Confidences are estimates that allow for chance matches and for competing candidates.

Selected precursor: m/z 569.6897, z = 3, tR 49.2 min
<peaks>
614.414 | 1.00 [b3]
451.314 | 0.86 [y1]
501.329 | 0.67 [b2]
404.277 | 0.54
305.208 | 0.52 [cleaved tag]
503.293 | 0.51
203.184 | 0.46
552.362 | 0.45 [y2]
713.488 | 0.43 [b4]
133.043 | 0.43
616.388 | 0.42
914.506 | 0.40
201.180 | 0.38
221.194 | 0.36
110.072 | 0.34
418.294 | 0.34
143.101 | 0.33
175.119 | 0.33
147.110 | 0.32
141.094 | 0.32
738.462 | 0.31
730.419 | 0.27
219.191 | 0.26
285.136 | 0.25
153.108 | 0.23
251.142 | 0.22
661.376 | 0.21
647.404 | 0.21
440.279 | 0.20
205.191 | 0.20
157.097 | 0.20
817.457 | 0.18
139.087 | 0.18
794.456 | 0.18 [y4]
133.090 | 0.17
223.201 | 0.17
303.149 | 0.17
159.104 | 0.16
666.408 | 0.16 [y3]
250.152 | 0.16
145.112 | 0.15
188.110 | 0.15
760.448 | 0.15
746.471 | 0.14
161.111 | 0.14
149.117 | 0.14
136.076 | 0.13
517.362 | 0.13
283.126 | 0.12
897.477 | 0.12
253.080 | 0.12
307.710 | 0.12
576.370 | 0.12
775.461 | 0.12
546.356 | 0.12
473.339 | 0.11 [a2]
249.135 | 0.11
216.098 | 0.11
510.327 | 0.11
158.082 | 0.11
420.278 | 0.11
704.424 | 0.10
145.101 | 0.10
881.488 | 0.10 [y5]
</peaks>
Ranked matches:
1) (itraq8)-PVLVLSQNTK(itraq8) | 0.98
Modifications: an iTRAQ 8-plex tag on the N-terminus and an iTRAQ 8-plex tag on K10
Formula: C63[13C]14H135N19[15N]2O21
Calculated monoisotopic mass: 1706.0552 Da
Explained intensity: 27%
Precursor neutral mass: 1706.047 Da

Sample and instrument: Derived from Sus scrofa domesticus. The sample: run type: fraction series; strain: Duroc x Landrace x Large White crossbred; material: longissimus dorsi skeletal muscle; multiplexed diets: control (1.31% lysine), lysine deficiency (0.83% lysine), lysine rescue, pooled reference; fraction: 10. enzyme=trypsin. Data were collected with HCD fragmentation on Orbitrap Fusion.